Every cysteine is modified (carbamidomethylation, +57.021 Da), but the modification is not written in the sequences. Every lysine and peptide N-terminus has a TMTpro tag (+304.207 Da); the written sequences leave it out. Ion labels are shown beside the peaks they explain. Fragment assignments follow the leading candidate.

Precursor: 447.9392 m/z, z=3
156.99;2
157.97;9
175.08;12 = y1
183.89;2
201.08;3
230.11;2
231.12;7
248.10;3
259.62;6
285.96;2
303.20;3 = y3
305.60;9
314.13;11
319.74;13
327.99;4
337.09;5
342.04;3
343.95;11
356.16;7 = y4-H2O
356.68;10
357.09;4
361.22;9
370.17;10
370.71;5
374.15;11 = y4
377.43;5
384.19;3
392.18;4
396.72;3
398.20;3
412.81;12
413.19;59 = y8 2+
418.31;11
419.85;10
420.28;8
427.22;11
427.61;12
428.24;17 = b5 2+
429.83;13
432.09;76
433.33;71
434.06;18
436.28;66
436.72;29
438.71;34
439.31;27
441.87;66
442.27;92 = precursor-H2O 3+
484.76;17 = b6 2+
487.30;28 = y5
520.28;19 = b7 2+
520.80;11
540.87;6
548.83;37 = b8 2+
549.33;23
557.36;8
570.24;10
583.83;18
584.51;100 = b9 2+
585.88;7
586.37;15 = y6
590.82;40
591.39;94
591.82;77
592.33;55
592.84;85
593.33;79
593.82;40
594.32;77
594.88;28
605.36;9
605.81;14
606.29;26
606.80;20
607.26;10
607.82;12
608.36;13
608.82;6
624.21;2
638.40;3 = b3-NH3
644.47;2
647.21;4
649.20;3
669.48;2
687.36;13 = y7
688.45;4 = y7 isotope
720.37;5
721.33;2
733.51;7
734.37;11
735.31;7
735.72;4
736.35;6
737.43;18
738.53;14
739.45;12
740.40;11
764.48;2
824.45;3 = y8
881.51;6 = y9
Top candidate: RGHTVLAGAR
Match probability: 0.99
Other contenders: none
Modified residues: only the fixed ones
Formula: C51[13C]7H101N19[15N]2O15
Theoretical neutral mass: 1340.7962 Da
Explained intensity: 23%
Protein: Short-chain dehydrogenase/reductase SDR (KY5_0701, A0A291Q1X7)
Species: Streptomyces formicae
Precursor neutral mass: 1340.796 Da

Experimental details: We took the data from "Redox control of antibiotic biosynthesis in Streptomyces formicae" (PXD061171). Material from Streptomyces formicae was analysed. Experimental condition: material: whole-cell biomass; medium: SFM agar; time: 5 days growth. Peptides were produced with trypsin as the protease. Instrument and fragmentation method: Orbitrap Eclipse, CID. Expect fragment mass errors of up to 0.5 m/z.